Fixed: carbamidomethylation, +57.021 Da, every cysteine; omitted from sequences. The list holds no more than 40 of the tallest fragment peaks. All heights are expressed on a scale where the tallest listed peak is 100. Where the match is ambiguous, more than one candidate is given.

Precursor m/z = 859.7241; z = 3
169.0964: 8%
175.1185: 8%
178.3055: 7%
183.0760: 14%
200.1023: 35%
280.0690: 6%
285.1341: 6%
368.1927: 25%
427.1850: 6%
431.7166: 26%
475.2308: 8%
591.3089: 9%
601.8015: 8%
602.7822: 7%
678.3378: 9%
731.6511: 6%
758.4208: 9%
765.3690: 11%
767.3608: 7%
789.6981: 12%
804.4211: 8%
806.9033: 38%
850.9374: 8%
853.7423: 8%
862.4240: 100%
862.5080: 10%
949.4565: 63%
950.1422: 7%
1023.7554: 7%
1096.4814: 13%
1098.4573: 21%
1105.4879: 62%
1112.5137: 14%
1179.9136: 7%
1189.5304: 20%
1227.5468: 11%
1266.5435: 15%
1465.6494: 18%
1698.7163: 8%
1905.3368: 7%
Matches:
1) AQPAPPELNSESEDYSPSSSETVR | good
PTMs: none; Elemental formula: C107H165N29O45; Precursor mass error: -0.4 ppm; Cleavages seen: 11 of 23; Protein: Serine/threonine-protein kinase DCLK1 (DCLK1, O15075); Position in protein: 711-734; Taxon: Homo sapiens; Residues the ladder does not order: A1-Q2, P3-A4, P5-L8, N9-E13, S20-V23
Fragment assignments:
  862.4240 y8
  949.4565 y9
  1105.4879 y20(2+)
  200.1023 b2
  431.7166 y8(2+)
  368.1927 b4
  1189.5304 y22(2+)
  1465.6494 b14
  183.0760 b2-NH3
  1112.5137 y10
  1096.4814 y20-H2O(2+)
  1227.5468 y11
  765.3690 y7
  591.3089 y5
  678.3378 y6
  169.0964 internal PA
  175.1185 y1
  804.4211 b8
  1698.7163 b16-NH3
  475.2308 y9(2+)

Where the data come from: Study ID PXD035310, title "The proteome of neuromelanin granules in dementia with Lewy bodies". Sample from Homo sapiens. Proteins were proteolysed with trypsin. Setup: Orbitrap Fusion Lumos, HCD.